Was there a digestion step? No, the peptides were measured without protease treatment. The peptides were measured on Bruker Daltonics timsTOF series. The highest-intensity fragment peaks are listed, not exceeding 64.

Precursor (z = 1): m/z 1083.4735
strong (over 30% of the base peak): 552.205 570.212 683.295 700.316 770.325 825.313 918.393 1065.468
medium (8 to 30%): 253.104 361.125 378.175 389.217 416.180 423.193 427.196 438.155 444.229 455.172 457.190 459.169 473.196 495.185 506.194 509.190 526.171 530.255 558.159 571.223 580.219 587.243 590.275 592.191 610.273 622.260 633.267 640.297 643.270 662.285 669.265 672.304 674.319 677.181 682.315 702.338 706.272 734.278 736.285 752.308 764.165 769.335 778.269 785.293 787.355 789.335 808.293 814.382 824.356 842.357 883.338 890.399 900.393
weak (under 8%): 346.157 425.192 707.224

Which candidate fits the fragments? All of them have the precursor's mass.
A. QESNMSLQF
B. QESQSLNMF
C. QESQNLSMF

Which one? C, QESQNLSMF. How many b and y ions match? 2 for A, 3 for B and 5 for C.

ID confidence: firm
Peak identities: 683.295 (b6-NH3); 1065.468 (prec-H2O); 770.325 (b7-NH3); 570.212 (b5-NH3); 918.393 (b8); 700.316 (b6); 787.355 (b7); 682.315 (b6-H2O); 900.393 (b8-H2O); 769.335 (b7-H2O); 587.243 (b5); 571.223 (b5-NH3 iso1); 473.196 (b4); 890.399 (a8)